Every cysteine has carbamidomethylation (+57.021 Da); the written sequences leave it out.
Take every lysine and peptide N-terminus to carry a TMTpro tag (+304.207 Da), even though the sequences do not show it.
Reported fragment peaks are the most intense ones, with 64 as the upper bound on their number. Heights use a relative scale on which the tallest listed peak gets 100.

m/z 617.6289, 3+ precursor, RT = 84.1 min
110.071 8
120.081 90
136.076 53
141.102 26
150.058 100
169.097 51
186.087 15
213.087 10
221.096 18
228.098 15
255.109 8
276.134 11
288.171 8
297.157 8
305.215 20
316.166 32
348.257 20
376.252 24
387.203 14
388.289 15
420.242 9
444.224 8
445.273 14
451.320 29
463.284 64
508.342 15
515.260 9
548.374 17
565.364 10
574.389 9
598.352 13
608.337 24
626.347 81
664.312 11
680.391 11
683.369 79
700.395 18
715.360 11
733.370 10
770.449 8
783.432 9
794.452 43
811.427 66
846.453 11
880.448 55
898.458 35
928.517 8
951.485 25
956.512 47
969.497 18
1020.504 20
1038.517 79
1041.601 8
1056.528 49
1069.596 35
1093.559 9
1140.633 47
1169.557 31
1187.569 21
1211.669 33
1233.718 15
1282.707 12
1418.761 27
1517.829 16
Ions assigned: 120.081 is Imm-F | 136.076 is Imm-Y | 141.102 is int. PA-28 | 150.058 is y1 | 169.097 is int. PA | 186.087 is int. GQ | 221.096 is y2 | 276.134 is int. FAG | 305.215 is intact tag | 316.166 is int. PAF | 348.257 is a1 | 376.252 is b1 | 387.203 is int. PAFA | 444.224 is int. PAFAG | 445.273 is b2-18 | 463.284 is b2 | 515.260 is int. PAFAGA | 598.352 is a3 | 608.337 is b3-18 | 626.347 is b3 | 664.312 is y7 | 683.369 is b4 | 783.432 is a5 | 811.427 is b5 | 880.448 is b6-18 | 898.458 is b6 | 951.485 is b7-18 | 969.497 is b7 | 1038.517 is b8-18 | 1056.528 is b8 | 1169.557 is b9-18 | 1187.569 is b9
Match: ASYGQSASMPAFAGAM
Estimated confidence: very high
PTMs: only the fixed ones
Monoisotopic mass: 1849.8663 Da
Share of listed intensity explained: 68%
Cleavages seen: 11 of 15
Neutral mass: 1849.865 Da
Order taken from the database: P10-G14

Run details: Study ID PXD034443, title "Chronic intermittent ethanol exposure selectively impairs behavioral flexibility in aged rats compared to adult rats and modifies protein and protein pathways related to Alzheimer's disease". Source species: Rattus norvegicus. The peptides result from digestion with trypsin. Spectra from Q Exactive HF.